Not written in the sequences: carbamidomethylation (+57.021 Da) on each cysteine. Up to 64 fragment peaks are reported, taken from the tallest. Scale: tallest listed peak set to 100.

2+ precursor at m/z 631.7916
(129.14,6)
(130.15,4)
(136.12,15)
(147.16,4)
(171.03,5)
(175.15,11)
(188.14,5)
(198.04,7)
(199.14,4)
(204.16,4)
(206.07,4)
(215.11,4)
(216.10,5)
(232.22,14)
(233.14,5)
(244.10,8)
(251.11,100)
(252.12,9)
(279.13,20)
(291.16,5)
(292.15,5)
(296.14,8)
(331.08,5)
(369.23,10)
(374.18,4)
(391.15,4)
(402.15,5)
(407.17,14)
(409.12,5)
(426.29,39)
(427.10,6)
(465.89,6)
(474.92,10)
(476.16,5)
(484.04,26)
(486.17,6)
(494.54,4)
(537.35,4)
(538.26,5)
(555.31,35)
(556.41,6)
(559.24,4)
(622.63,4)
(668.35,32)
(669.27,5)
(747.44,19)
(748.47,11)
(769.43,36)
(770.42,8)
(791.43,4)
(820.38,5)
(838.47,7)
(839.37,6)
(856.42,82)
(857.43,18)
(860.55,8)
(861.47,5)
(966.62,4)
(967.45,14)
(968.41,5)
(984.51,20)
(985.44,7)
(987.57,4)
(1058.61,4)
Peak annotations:
- 136.12: immonium Y
- 175.15: y1
- 215.11: y2-NH3
- 232.22: y2
- 251.11: a2
- 279.13: b2
- 369.23: y3
- 407.17: b3
- 426.29: y4
- 427.10: y4 M+1
- 484.04: y9-H2O^2+
- 537.35: y5-H2O
- 538.26: y5-NH3
- 555.31: y5
- 556.41: y5 M+1
- 668.35: y6
- 669.27: y6 M+1
- 769.43: y7
- 770.42: y7 M+1
- 820.38: b7-NH3
- 838.47: y8-H2O
- 856.42: y8
- 857.43: y8 M+1
- 967.45: y9-NH3
- 968.41: y9-NH3 M+1
- 984.51: y9
- 985.44: y9 M+1
Plausible peptides:
  DYQSTLEGHGR - 99%
Precursor error: -0.1 ppm | Share of listed intensity explained: 72% | Cleavages seen: 9 of 10 | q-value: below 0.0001 | Protein match: Uncharacterized protein (MSMEI_0076, I7FCE3) | Protein positions: 162-172 | Species: Mycolicibacterium smegmatis | Residues whose order the peaks leave open: D1-Y2

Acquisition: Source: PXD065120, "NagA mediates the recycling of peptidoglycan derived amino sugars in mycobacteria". The origin of the sample is Mycolicibacterium smegmatis. The protein sample was treated with trypsin for digestion. Run on Orbitrap Fusion. Fragment tolerance: 0.5 m/z.